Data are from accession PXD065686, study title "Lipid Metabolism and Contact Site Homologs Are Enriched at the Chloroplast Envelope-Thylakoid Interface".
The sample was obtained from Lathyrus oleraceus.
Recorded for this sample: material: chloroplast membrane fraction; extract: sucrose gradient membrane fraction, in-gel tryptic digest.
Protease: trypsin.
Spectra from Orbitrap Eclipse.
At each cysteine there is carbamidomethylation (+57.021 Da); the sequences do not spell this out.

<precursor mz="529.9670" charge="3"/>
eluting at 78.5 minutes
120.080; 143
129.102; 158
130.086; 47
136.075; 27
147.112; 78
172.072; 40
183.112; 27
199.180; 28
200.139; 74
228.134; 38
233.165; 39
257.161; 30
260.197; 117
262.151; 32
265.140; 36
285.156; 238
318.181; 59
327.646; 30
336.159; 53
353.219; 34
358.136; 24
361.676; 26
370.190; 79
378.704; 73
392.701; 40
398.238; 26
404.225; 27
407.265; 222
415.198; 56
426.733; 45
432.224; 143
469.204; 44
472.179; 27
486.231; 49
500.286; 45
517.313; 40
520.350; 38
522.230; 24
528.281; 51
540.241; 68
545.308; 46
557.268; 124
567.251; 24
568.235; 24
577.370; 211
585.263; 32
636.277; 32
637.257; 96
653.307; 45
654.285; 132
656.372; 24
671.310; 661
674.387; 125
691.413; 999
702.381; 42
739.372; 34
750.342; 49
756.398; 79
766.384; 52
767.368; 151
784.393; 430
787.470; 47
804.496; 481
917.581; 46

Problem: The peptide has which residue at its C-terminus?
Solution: The residue is lysine (K).

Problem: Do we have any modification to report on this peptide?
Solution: No modifications to list.

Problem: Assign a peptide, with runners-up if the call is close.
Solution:
#1 AKDNGANIINGLFLK [confident, 99%]

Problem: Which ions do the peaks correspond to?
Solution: 120.080 -> imm(F) | 129.102 -> y1-H2O | 130.086 -> y1-NH3 | 147.112 -> y1 | 172.072 -> NG internal | 183.112 -> b2-NH3 | 200.139 -> b2 | 228.134 -> NI internal | 260.197 -> y2 | 285.156 -> ING internal | 318.181 -> GLF internal | 327.646 -> b7-NH3^2 | 336.159 -> b7^2 | 358.136 -> DNGA internal | 392.701 -> b8^2 | 398.238 -> IING internal | 407.265 -> y3 | 432.224 -> NGLF internal | 469.204 -> b5-NH3 | 486.231 -> b5 | 520.350 -> y4 | 540.241 -> b6-NH3 | 557.268 -> b6 | 577.370 -> y5 | 654.285 -> b7-NH3 | 671.310 -> b7 | 674.387 -> y6-NH3 | 691.413 -> y6 | 756.398 -> a8 | 766.384 -> b8-H2O | 767.368 -> b8-NH3 | 784.393 -> b8 | 787.470 -> y7-NH3 | 804.496 -> y7 | 917.581 -> y8